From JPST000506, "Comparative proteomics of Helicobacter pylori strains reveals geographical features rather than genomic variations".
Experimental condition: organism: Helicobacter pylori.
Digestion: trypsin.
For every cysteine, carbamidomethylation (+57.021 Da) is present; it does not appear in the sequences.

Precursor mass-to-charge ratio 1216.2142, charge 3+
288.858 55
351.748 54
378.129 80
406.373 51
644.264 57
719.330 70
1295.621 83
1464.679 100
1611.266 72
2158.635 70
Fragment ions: no ion series assigned
Shortlist: unknown
Neutral mass: 3645.621 Da